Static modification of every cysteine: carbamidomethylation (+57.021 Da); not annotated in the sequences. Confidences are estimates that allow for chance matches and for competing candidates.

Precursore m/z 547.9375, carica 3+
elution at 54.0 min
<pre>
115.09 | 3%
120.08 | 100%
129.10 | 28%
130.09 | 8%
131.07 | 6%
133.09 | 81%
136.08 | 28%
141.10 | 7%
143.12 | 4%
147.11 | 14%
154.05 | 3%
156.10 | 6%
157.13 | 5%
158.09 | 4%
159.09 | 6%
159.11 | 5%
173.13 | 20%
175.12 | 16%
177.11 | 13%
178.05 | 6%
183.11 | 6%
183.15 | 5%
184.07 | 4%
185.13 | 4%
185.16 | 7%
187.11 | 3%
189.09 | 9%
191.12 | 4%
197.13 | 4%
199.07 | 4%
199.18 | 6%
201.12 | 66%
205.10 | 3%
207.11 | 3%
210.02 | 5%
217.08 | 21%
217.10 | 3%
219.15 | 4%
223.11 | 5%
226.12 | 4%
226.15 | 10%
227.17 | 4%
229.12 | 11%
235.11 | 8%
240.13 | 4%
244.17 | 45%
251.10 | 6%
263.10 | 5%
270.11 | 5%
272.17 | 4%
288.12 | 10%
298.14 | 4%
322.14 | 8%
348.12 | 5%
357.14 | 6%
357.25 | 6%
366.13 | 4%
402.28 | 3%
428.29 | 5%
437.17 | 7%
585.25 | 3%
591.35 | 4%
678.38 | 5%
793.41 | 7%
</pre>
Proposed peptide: DISEASVFDSYALPK
Conf.: firm
Precursor mass error: -1.6 ppm | Intensity explained: 65% | Cleavages seen: 8 of 14 | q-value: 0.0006 | Measured neutral mass: 1640.791 Da | Residues the ladder does not order: D1-I2, S3-F8
Annotated peaks:
m/z 120.08: imm F
m/z 129.10: y1-H2O
m/z 130.09: y1-NH3
m/z 136.08: imm Y
m/z 147.11: y1
m/z 157.13: int AL-CO
m/z 159.11: int SV-CO
m/z 185.13: int AL
m/z 187.11: int SV
m/z 189.09: int SE-CO
m/z 199.07: int SE-H2O
m/z 201.12: a2
m/z 207.11: int YA-CO
m/z 217.08: int SE
m/z 223.11: int SY-CO
m/z 226.15: y2-H2O
m/z 229.12: b2
m/z 235.11: int YA
m/z 244.17: y2
m/z 251.10: int SY
m/z 263.10: int FD
m/z 270.11: int SEA-H2O
m/z 288.12: int SEA
m/z 298.14: b3-H2O
m/z 322.14: int SYA
m/z 348.12: int DSY-H2O
m/z 357.25: y3
m/z 366.13: int DSY
m/z 428.29: y4
m/z 437.17: int DSYA
m/z 585.25: b6-H2O
m/z 591.35: y5
m/z 678.38: y6
m/z 793.41: y7

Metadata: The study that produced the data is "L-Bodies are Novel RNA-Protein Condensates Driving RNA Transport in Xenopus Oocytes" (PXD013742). The material is from Xenopus laevis. The study isolates L-bodies, RNA-protein condensates involved in RNA localization in Xenopus oocytes, and characterizes their proteome. Cross-linked stage II oocyte lysate was separated by size-exclusion chromatography, and void-volume fraction pools were immunoprecipitated with antibodies against an hnRNP protein or Staufen, or with control IgG, for LC-MS/MS. The sample: material: oocyte lysate, cross-linked, size-exclusion void-volume fractions; time: stage II oocyte. enzyme=trypsin. MS used: Q Exactive.